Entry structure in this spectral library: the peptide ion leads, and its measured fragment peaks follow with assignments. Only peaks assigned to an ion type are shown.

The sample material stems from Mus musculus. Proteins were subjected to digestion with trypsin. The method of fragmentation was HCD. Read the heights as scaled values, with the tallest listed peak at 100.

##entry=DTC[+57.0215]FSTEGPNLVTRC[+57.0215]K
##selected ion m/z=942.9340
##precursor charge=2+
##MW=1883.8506
peak_mz | norm. int. | Annotation
:-: | :-: | :-:
120.081 | 62 | imm(F)
129.102 | 12 | y1-H2O
133.043 | 100 | imm(C(cam))
147.113 | 7 | y1
189.087 | 16 | a2
199.071 | 16 | b2-H2O
212.103 | 6 | PN internal
217.082 | 13 | b2
262.086 | 10 | TC[+57.0215] internal
280.111 | 29 | C[+57.0215]F-CO internal
289.134 | 3 | y2-H2O
307.144 | 9 | y2
308.106 | 18 | C[+57.0215]F internal
325.187 | 4 | PNL internal
359.102 | 66 | b3-H2O
377.111 | 39 | b3
382.208 | 4 | GPNL internal
395.139 | 10 | C[+57.0215]FS internal
463.245 | 13 | y3
524.182 | 7 | b4
547.266 | 4 | y4-NH3
564.292 | 31 | y4
663.361 | 23 | y5
681.345 | 3 | y12²⁺
681.847 | 3 | y12²⁺ isotope
776.444 | 9 | y6
873.460 | 3 | y7-NH3
934.425 | 3 | p-NH3²⁺
970.517 | 4 | y8-NH3
987.539 | 28 | y8
1027.534 | 11 | y9-NH3
1044.562 | 62 | y9
1173.604 | 20 | y10
1274.655 | 15 | y11
1275.653 | 18 | y11 isotope
1361.689 | 24 | y12
1362.690 | 25 | y12 isotope
Confidence in the match: 99%